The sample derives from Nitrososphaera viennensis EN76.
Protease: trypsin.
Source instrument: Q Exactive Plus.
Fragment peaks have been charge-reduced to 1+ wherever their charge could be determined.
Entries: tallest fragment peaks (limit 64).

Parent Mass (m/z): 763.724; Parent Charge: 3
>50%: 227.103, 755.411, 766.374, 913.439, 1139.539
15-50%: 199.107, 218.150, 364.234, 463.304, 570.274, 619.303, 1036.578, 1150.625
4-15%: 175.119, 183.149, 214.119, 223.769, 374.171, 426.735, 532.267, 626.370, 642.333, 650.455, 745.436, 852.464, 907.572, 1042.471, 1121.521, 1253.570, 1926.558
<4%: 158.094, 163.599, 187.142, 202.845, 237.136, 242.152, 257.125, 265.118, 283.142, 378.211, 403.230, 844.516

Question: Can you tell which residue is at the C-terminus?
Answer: Residue: arginine (R).

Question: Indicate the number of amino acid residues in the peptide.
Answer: Number of residues: 19.

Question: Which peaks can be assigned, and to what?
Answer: y1 175.119; y3 403.230; y4 532.267; y5 619.303; y6 766.374; y7 913.439; y8 1042.471; y9 1139.539; y9^2+ 570.274; y10 1253.570; b3 364.234; b4 463.304; b5 626.370; b6 755.411; b6^2+ 378.211; b7 852.464; b7^2+ 426.735; b9 1036.578; b10 1150.625; y1-NH3 158.094; y9-H2O 1121.521; internal-EP-CO 199.107; internal-EP 227.103; internal-HV 237.136; internal-ANP 283.142; internal-PEF 374.171

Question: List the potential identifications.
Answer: LLHVYEPIANPEFFSEVER, 99%

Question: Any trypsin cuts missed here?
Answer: It has none.

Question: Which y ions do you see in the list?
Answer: y1, y3, y4, y5, y6, y7, y8, y9 and y10.

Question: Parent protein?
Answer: Polymerase beta nucleotidyltransferase domain-containing protein (NVIE_016070, A0A060HGZ7), residues 97 to 115.

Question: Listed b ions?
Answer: b3, b4, b5, b6, b7, b9 and b10.